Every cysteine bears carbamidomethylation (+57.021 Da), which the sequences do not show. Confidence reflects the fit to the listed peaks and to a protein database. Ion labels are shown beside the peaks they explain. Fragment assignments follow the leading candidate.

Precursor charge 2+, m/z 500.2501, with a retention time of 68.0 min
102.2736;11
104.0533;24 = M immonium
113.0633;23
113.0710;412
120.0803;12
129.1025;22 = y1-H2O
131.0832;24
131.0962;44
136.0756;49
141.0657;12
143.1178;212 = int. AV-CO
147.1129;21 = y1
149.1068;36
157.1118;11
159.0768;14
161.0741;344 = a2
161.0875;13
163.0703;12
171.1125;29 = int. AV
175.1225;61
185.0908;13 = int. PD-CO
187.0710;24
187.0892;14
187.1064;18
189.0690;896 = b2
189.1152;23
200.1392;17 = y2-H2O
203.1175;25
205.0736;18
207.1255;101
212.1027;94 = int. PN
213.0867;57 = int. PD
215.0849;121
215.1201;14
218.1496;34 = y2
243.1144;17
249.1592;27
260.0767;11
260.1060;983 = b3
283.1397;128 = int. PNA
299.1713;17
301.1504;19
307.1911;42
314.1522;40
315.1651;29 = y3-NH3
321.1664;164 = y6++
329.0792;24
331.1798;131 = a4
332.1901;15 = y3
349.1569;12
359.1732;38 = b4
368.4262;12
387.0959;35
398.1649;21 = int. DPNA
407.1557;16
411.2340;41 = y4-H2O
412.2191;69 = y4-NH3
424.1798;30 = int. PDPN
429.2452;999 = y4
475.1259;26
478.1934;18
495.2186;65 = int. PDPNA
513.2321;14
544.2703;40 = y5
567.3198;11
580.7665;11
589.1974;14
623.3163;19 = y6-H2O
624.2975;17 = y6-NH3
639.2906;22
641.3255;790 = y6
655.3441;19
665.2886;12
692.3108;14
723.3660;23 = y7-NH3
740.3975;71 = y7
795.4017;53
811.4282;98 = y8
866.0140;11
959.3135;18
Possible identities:
  GMAVPDPNAK 0.99
PTMs: none
Chemical formula: C42H70N12O14S
Species: Physcomitrium patens
Observed mass: 998.486 Da
Residues whose order the peaks leave open: G1-M2

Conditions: The sample originates from Physcomitrium patens. Protease for the digest: trypsin. Mass spectrometer Q Exactive, fragmentation HCD.